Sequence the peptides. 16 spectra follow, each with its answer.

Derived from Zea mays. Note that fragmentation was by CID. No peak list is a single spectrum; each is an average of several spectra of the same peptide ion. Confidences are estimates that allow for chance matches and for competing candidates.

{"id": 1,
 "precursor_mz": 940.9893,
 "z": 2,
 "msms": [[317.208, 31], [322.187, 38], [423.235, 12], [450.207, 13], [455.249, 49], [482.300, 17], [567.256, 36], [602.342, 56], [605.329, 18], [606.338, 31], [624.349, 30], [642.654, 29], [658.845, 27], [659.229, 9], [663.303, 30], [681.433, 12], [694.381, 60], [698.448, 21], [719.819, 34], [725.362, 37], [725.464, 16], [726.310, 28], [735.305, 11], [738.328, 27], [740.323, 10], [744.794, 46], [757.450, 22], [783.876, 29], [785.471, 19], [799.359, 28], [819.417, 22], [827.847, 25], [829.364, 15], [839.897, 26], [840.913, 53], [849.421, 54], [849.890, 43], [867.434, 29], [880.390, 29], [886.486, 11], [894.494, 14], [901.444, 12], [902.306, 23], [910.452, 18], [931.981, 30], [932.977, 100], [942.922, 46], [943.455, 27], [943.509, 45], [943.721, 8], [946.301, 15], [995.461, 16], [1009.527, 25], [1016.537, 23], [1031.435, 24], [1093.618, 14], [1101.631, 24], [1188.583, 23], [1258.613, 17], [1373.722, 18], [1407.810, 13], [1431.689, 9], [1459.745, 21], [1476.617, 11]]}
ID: AIHTSLADGEQGVAVDAVK, 90%
Mods: none | Order not shown by the fragments: A1-H3, S5-L6, D8-E10, Q11-V13, A14-V15, A17-K19
Annotation:
y3	317.208
b3	322.187
b4	423.235
y6	602.342
b6-H2O	605.329
b7	694.381
b15²⁺	725.362
y17-H2O²⁺	839.897
y9	886.486
precursor-H2O²⁺	931.981
b10	995.461
y13	1258.613
b15-H2O	1431.689

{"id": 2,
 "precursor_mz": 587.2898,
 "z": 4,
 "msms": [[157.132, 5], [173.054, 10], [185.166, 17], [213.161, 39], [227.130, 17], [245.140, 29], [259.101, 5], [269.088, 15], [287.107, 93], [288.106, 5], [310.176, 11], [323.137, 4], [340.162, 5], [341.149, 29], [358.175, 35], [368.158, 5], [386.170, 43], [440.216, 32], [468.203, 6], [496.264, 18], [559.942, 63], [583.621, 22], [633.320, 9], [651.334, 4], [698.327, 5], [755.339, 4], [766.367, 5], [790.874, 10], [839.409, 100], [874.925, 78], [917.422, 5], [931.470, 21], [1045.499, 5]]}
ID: DGNVVLAPANPRDEHQHWYK, 99%
Mods: none | Order not shown by the fragments: D1-G2, P11-Q16, Y19-K20
Annotation:
b2	173.054
internal VL-CO	185.166
internal VL	213.161
a3	259.101
b3-H2O	269.088
b3	287.107
b3 13C	288.106
y2	310.176
a4	358.175
b4-H2O	368.158
b4	386.170
b5-NH3	468.203
y3	496.264
y13³⁺	559.942
y14³⁺	583.621
y4	633.320
b7-H2O	651.334
y10²⁺	698.327
y11²⁺	755.339
y12²⁺	790.874
y13²⁺	839.409
y14²⁺	874.925
b17-NH3²⁺	917.422
y15²⁺	931.470

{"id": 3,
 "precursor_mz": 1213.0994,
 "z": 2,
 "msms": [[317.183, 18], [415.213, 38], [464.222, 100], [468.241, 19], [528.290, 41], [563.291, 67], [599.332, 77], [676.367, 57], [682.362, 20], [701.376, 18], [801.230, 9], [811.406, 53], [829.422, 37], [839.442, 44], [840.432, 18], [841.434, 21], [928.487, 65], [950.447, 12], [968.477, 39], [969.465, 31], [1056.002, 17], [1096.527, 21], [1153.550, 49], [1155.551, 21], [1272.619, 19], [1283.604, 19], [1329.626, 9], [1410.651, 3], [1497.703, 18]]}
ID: DLSVIATEVSQEGQEYLVM(+15.99)AAR, 99%
Mods: oxidation on M19 | Order not shown by the fragments: L2-V4, T7-E8, Q11-E12, A20-R22
Annotation:
y3	317.183
b4	415.213
y4	464.222
b5	528.290
y5	563.291
b6	599.332
y6	676.367
b7-H2O	682.362
b8-H2O	811.406
b8	829.422
y7	839.442
y7 13C	840.432
b9	928.487
y8-H2O	950.447
y8	968.477
y8 13C	969.465
y9	1096.527
y10	1153.550
y21²⁺	1155.551
b12	1272.619
b13	1329.626
y12	1410.651
y13	1497.703

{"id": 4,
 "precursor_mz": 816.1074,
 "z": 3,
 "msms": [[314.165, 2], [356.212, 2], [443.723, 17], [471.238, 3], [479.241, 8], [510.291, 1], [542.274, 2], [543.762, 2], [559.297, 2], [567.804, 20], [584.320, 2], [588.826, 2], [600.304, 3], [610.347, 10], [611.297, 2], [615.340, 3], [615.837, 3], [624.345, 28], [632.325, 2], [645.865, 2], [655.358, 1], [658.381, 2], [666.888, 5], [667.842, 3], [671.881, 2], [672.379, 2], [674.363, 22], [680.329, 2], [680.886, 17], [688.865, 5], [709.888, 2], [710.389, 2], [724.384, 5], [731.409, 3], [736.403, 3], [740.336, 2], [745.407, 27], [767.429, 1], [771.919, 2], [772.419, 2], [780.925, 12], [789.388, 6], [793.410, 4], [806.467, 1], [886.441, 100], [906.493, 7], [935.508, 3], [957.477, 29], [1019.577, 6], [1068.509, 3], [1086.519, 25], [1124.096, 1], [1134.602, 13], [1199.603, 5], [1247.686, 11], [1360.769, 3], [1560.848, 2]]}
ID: AQETIHLLLDLLEAPDPSTLEK, 99%
Mods: none | Protein match: Sucrose synthase 2 (SUS1, P49036) | Position in protein: 252-273 | Order not shown by the fragments: A1-Q2, E3-H6, P17-K22
Annotation:
internal LEA	314.165
internal LLE	356.212
y8²⁺	443.723
internal DLLE	471.238
y9²⁺	479.241
b9²⁺	510.291
y10²⁺	543.762
y5-H2O	559.297
b10²⁺	567.804
y11²⁺	600.304
internal PDPSTL	611.297
b11-H2O²⁺	615.340
b11-NH3²⁺	615.837
b11²⁺	624.345
b12-H2O²⁺	671.881
b12-NH3²⁺	672.379
y6	674.363
b6	680.329
b12²⁺	680.886
b13-H2O²⁺	736.403
b13²⁺	745.407
b14-H2O²⁺	771.919
b14-NH3²⁺	772.419
b14²⁺	780.925
y7	789.388
b7	793.410
y8	886.441
b8	906.493
y9	957.477
b9	1019.577
y10-H2O	1068.509
y10	1086.519
y20²⁺	1124.096
b10	1134.602
y11	1199.603
b11	1247.686
b12	1360.769
b14	1560.848

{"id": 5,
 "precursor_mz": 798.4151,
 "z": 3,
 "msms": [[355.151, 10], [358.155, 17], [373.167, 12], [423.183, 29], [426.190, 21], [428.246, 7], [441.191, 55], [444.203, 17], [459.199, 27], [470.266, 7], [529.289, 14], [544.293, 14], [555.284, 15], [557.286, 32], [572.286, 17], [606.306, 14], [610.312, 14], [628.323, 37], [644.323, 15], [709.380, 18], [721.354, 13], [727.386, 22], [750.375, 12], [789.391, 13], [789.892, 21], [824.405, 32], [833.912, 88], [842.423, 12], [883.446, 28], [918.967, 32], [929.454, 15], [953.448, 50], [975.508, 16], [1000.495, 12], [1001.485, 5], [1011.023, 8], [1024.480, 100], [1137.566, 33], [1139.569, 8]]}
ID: DGVTALAVAPGPSGSLASGSIDHSVK, 90%
Mods: none | Order not shown by the fragments: D1-T4, A9-G11, P12-L16, G19-D22, H23-K26
Annotation:
b4	373.167
b5-H2O	426.190
b5	444.203
y4	470.266
a6	529.289
b6	557.286
b7-H2O	610.312
b7	628.323
b8-H2O	709.380
y15²⁺	721.354
b8	727.386
y17-H2O²⁺	789.391
y17-H2O²⁺ 13C	789.892
y8-H2O	824.405
y18²⁺	833.912
y8	842.423
y19²⁺	883.446
y20²⁺	918.967
y9	929.454
y21²⁺	975.508
y10	1000.495
y10 13C	1001.485
y22²⁺	1011.023

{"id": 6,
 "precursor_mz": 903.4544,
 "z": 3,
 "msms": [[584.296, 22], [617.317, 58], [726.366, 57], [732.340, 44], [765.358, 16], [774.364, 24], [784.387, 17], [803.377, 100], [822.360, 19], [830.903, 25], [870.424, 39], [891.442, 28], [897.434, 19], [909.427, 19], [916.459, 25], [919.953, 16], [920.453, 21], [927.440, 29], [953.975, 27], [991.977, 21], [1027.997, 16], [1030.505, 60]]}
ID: ALAAQEAAGSGPPGQGTTINIADPSANTK, 90%
Mods: none | Order not shown by the fragments: A1-E6, G9-S10, P12-I19, P24-K29
Annotation:
b6	584.296
y6	617.317
b8	726.366
y7	732.340
y8	803.377
b10	870.424
y18²⁺	891.442
precursor-H2O³⁺	897.434
b11-H2O	909.427
y9	916.459
y19²⁺	919.953
y19²⁺ 13C	920.453
b11	927.440
y21²⁺	991.977
y10	1030.505

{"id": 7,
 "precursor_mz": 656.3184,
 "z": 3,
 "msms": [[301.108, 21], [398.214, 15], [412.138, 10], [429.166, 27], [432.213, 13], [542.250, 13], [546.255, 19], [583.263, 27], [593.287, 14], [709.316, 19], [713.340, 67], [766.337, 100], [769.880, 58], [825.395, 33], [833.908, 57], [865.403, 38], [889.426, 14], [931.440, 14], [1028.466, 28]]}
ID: DGQQIIFHYVGYNEAGR, 99%
Mods: none | Order not shown by the fragments: D1-Q3, I6-F7, E14-R17
Annotation:
b3	301.108
internal IFH	398.214
b4-NH3	412.138
b4	429.166
y4	432.213
b5	542.250
y5	546.255
y10²⁺	583.263
y6	709.316
y12²⁺	713.340
y7	766.337
y13²⁺	769.880
y14-NH3²⁺	825.395
y14²⁺	833.908
y8	865.403
y15-NH3²⁺	889.426
y9	1028.466

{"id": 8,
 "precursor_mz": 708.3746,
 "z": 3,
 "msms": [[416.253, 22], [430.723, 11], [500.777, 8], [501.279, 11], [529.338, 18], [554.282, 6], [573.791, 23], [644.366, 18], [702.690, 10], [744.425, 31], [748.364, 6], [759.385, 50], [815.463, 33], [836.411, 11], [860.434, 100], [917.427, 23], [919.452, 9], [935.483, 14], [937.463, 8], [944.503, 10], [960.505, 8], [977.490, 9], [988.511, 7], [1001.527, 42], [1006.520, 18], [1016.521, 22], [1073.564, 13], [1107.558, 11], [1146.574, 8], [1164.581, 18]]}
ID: AVAIVHNETATGVTN(+0.98)DLAAVR, 90%
Mods: deamidation on N15 | Order not shown by the fragments: A1-T9, A18-R21
Annotation:
y4	416.253
y8²⁺	430.723
y5	529.338
b11²⁺	554.282
b12-H2O²⁺	573.791
y6	644.366
precursor-NH3³⁺	702.690
y7	759.385
y8	860.434
b9	935.483
b10-H2O	988.511
b10	1006.520
y10	1016.521
b11	1107.558
b12-H2O	1146.574
b12	1164.581

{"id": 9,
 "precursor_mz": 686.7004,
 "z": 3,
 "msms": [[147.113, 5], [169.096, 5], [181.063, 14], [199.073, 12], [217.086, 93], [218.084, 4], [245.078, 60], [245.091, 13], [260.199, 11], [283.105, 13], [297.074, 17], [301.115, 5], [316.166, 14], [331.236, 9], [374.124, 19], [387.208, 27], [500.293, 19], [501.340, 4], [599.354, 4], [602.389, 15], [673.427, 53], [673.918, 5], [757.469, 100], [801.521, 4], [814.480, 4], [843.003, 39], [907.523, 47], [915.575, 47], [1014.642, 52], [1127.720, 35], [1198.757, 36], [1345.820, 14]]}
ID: DEEGNPAFALVNKATGLAIK, 99%
Mods: none | Order not shown by the fragments: D1-E2, P6-A7, G16-L17
Annotation:
y1	147.113
internal PA	169.096
a2	217.086
b2	245.078
y2	260.199
internal EGN-H2O	283.105
internal EGN	301.115
internal PAF	316.166
y3	331.236
b3	374.124
internal PAFA	387.208
internal PAFAL	500.293
y5	501.340
internal PAFALV	599.354
y6	602.389
y7	673.427
y15²⁺	757.469
y8	801.521
y16²⁺	814.480
y17²⁺	843.003
y18²⁺	907.523
y9	915.575
y10	1014.642
y11	1127.720
y12	1198.757
y13	1345.820

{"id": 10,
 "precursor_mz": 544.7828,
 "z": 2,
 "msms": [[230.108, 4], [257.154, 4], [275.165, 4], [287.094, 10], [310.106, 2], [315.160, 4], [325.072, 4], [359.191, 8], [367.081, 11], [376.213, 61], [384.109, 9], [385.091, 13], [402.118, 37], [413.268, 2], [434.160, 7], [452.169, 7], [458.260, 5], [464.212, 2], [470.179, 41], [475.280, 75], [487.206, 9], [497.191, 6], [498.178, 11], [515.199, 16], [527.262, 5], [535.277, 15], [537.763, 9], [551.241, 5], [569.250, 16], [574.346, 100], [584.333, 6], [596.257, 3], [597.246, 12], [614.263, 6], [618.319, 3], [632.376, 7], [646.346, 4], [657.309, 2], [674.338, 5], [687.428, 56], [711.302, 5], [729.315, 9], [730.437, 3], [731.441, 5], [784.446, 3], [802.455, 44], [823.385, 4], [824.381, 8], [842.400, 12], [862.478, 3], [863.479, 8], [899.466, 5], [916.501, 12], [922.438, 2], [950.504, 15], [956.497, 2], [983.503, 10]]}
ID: DGNDLVVTQK, 99%
Mods: none | Order not shown by the fragments: D1-G2, Q9-K10
Annotation:
internal TQ	230.108
y2-H2O	257.154
y2	275.165
b3	287.094
y3	376.213
b4-H2O	384.109
b4-NH3	385.091
b4	402.118
internal LVVT	413.268
y4	475.280
a5	487.206
b5-H2O	497.191
b5-NH3	498.178
b5	515.199
y5	574.346
b6-H2O	596.257
b6-NH3	597.246
b6	614.263
y6	687.428
y7-H2O	784.446
y7	802.455
y8-NH3	899.466
y8	916.501

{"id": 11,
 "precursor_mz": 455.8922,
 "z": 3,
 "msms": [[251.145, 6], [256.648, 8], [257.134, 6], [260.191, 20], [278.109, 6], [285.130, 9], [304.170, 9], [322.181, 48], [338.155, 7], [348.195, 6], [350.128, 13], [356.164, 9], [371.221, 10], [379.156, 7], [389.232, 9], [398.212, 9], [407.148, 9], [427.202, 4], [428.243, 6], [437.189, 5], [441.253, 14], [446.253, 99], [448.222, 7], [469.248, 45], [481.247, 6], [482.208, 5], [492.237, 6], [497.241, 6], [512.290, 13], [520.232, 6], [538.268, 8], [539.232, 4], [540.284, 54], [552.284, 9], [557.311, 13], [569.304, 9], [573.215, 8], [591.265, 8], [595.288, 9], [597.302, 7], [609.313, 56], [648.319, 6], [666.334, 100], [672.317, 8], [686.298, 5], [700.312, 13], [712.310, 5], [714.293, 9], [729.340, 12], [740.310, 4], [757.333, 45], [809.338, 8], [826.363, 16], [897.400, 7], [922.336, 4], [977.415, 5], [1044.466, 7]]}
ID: ALHFAC(+57.02)GYGELK, 99%
Mods: carbamidomethylation on C6 | Order not shown by the fragments: A1-L2, L11-K12
Annotation:
internal LH	251.145
internal HF-CO	257.134
y2	260.191
internal GYG	278.109
internal HF	285.130
b3-H2O	304.170
b3	322.181
internal YGE	350.128
internal HFA	356.164
y3-H2O	371.221
y3	389.232
internal LHF	398.212
internal GYGE	407.148
y4-H2O	428.243
a4	441.253
y4	446.253
b4	469.248
a5	512.290
b5	540.284
y10²⁺	591.265
y5	609.313
y6-H2O	648.319
y6	666.334
a6	672.317
b6	700.312
a7	729.340
b7	757.333
y7-NH3	809.338
y7	826.363
y8	897.400
b9	977.415
y9	1044.466

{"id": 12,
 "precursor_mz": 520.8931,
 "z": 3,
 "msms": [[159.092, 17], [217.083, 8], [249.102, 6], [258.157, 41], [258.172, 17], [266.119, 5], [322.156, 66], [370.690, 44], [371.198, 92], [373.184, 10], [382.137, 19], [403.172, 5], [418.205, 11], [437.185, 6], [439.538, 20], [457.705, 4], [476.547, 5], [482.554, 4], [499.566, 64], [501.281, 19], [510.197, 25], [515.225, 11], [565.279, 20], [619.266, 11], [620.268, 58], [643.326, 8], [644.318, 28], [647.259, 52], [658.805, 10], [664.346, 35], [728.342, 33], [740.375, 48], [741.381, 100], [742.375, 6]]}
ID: DEHQHWYKDM(+15.99)R, 99%
Mods: oxidation on M10 | Order not shown by the fragments: M10-R11
Annotation:
imm W	159.092
a2	217.083
y2-CH4SO	258.157
y2	322.156
y3-CH4SO	373.184
b3	382.137
y3	437.185
y9³⁺	439.538
y10³⁺	482.554
precursor-CH4SO³⁺	499.566
y4-CH4SO	501.281
b4	510.197
precursor-NH3³⁺	515.225
y4	565.279
a5	619.266
b9²⁺	620.268
b5	647.259
y9²⁺	658.805
y5-CH4SO	664.346
y5	728.342

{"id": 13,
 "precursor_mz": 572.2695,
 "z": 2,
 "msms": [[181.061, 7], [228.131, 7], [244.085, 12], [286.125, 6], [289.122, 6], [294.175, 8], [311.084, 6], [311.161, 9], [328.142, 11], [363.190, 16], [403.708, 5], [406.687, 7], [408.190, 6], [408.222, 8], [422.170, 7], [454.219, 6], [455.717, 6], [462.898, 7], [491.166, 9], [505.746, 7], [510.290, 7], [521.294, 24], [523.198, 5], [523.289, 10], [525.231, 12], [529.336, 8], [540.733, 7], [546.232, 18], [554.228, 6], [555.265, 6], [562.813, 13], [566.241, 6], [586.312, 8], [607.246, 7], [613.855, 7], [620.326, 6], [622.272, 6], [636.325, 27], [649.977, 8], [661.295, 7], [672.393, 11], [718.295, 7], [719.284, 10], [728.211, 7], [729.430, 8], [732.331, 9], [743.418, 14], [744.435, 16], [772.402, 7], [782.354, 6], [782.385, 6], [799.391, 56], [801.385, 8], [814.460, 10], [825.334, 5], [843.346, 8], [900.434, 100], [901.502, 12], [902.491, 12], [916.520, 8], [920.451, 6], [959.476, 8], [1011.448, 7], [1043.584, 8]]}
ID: DQTYDLNFK, 99%
Mods: none | Protein match: Enolase 2 (ENO2, P42895) | Position in protein: 262-270 | Order not shown by the fragments: D1-Q2, F8-K9
Annotation:
internal LN	228.131
b2	244.085
y2	294.175
y3	408.222
b4-NH3	491.166
y8-H2O²⁺	505.746
y4	521.294
y5	636.325
b6-H2O	718.295
b6-NH3	719.284
y6-NH3	782.385
y6	799.391
y7	900.434
y8-NH3	1011.448

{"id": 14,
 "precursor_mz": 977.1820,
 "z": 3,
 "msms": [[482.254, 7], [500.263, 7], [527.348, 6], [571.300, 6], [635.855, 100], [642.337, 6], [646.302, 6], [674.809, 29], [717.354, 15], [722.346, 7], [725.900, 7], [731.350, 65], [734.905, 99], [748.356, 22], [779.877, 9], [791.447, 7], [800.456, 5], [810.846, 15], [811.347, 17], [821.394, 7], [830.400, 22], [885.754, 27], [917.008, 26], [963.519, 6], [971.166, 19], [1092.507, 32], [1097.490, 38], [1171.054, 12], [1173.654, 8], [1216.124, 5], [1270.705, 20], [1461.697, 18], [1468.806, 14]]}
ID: AVETVAAGHC(+57.02)TPPGLPTPPIYC(+57.02)IGPLIK, 90%
Mods: carbamidomethylation on C10 and carbamidomethylation on C22 | Order not shown by the fragments: A1-V5, G8-T11, P19-I20, C22-I23, G24-K28
Annotation:
b5	500.263
y5	527.348
b6	571.300
y11²⁺	635.855
b7	642.337
b13²⁺	646.302
b14²⁺	674.809
b15-H2O²⁺	722.346
y13-H2O²⁺	725.900
b15²⁺	731.350
y13²⁺	734.905
b16²⁺	779.877
y14²⁺	791.447
y7	800.456
b17-H2O²⁺	821.394
b17²⁺	830.400
y17²⁺	917.008
y8	963.519
precursor-H2O³⁺	971.166
b11	1097.490
y10	1173.654
y11	1270.705
b15	1461.697
y13	1468.806

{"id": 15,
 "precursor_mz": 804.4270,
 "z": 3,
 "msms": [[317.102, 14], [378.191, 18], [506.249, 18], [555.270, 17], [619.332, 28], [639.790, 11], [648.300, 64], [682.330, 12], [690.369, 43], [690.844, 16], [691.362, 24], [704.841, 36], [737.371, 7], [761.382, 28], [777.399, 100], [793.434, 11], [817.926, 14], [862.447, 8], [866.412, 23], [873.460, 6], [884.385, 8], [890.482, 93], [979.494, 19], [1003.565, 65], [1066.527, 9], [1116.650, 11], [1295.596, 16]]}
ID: DAPKPLDELSNDIILSALQSSGK, 99%
Mods: none | Order not shown by the fragments: D1-D7, N11-D12, S20-K23
Annotation:
internal SND	317.102
y4	378.191
y5	506.249
y6	619.332
b12-NH3²⁺	639.790
b12²⁺	648.300
y7	690.369
y7 13C	691.362
b13²⁺	704.841
b7	737.371
b14²⁺	761.382
y8	777.399
b15²⁺	817.926
b8	866.412
y9-NH3	873.460
y9	890.482
b9	979.494
y10	1003.565
b10	1066.527
y11	1116.650
b12	1295.596

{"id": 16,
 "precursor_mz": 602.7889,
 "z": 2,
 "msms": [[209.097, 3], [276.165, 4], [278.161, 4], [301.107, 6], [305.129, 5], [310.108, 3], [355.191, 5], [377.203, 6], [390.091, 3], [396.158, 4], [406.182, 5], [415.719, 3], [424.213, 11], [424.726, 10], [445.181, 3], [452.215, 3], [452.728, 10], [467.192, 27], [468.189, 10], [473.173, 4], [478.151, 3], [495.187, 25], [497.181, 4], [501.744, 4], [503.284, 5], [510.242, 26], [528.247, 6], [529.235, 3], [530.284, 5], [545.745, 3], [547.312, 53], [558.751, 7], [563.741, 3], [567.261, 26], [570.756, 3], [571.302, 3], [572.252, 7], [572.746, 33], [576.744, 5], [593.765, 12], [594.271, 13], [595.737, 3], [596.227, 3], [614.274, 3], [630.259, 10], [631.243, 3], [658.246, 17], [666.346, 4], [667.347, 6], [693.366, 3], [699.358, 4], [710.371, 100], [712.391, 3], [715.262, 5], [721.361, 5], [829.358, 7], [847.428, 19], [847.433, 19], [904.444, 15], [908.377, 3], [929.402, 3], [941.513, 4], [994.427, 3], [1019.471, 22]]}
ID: ANDGHYGLTTR, 99%
Mods: none | Order not shown by the fragments: T10-R11
Annotation:
y2	276.165
b3	301.107
internal DGH	310.108
y3	377.203
y7²⁺	424.213
y8²⁺	452.728
a5	467.192
a5 13C	468.189
internal DGHY	473.173
b5-NH3	478.151
b5	495.187
y9²⁺	510.242
y5-NH3	530.284
y5	547.312
y10-NH3²⁺	558.751
y10²⁺	567.261
precursor-H2O²⁺	593.765
precursor-NH3²⁺	594.271
a6	630.259
b6	658.246
y6	710.371
b7	715.262
y7	847.433
y8	904.444
b9	929.402
y9	1019.471